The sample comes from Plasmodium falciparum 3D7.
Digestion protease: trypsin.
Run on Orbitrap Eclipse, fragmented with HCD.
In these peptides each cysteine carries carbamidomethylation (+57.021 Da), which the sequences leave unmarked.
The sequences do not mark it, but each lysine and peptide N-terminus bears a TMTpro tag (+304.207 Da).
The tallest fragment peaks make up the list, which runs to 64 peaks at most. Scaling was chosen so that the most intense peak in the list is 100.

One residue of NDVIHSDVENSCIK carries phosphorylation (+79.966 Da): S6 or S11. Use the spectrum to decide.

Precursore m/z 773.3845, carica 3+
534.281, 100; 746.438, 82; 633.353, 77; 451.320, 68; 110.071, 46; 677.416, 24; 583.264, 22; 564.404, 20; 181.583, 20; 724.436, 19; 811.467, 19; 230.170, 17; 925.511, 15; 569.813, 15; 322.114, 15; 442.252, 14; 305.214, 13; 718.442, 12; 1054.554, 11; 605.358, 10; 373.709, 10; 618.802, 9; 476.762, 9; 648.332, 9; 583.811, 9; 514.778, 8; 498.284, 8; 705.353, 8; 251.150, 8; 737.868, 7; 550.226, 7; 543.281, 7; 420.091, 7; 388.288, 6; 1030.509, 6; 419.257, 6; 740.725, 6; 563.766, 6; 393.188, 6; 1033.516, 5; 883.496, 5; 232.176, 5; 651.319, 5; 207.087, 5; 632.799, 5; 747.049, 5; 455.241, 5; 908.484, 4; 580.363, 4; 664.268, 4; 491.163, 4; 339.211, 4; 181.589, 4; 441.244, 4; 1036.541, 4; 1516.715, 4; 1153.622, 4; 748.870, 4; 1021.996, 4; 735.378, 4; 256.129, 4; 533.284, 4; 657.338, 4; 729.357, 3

S6 accounts for b7²⁺ at 583.264, y4 at 811.467 and y5 at 925.511, which S11 cannot do. It sits on S6: NDVIHS(+79.97)DVENSCIK.

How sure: confident, 99%
Fragment ions:
110.071	immonium H
251.150	int(IH)
305.214	tag ion
419.257	b1
420.091	int(HS(+79.97)D)
442.252	b5²⁺
451.320	y1
476.762	b6-H3PO4²⁺
534.281	b2
564.404	y2
583.264	b7²⁺
583.811	b8-H3PO4²⁺
605.358	a3
632.799	b8²⁺
633.353	b3
648.332	b9-H3PO4²⁺
705.353	b10-H3PO4²⁺
718.442	a4
724.436	y3
737.868	y10-H3PO4²⁺
740.725	p-H3PO4³⁺
746.438	b4
748.870	b11-H3PO4²⁺
811.467	y4
883.496	b5
908.484	y5-NH3
925.511	y5
1036.541	y6-H2O
1054.554	y6
1153.622	y7